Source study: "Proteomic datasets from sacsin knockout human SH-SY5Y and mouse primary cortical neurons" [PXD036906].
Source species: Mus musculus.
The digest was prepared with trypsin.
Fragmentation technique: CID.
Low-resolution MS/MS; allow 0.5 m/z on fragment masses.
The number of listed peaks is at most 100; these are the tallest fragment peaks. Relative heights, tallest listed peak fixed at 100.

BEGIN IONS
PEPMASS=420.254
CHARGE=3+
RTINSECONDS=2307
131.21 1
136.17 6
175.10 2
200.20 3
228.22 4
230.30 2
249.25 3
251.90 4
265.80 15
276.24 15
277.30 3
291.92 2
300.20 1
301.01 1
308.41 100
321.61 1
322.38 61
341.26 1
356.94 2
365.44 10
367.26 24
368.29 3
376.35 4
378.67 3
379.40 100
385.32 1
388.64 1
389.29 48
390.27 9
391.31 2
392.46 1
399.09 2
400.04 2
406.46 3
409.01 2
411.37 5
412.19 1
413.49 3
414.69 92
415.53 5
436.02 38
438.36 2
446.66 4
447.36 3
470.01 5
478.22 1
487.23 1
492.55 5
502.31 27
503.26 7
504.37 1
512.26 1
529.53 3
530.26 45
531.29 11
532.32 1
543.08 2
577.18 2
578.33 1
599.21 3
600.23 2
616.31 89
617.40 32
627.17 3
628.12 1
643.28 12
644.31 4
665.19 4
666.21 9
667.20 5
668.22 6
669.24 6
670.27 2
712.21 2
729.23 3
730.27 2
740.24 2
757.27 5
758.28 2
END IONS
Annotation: 175.10 y(1)+; 276.24 y(2)+; 389.29 y(3)+; 616.31 y(5)+; 308.41 y(5)++; 365.44 y(6)++; 367.26 b(1)+; 530.26 b(2)+; 265.80 b(2)++; 643.28 b(3)+; 322.38 b(3)++; 757.27 b(4)+; 379.40 b(4)++; 436.02 b(5)++; 502.31 y(4)+ or a(2)+; 136.17 imm Y; 368.29 b(1)+ isotope; 390.27 y(3)+ isotope; 531.29 b(2)+ isotope; 617.40 y(5)+ isotope; 644.31 b(3)+ isotope; 758.28 b(4)+ isotope
Best match: (tmt)-HYINLITR (firm, 99%)
PTMs: a TMT 6/10/11-plex tag on the N-terminus
Elemental formula: C55[13C]4H96N15[15N]O14
Calculated monoisotopic mass: 1257.7396 Da
Explained intensity: 73%
Backbone bonds with an ion: 7 of 7
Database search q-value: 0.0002
Protein match: Pro-neuropeptide Y (Npy, P57774)
Precursor neutral mass: 1257.740 Da
Residues whose order the peaks leave open: none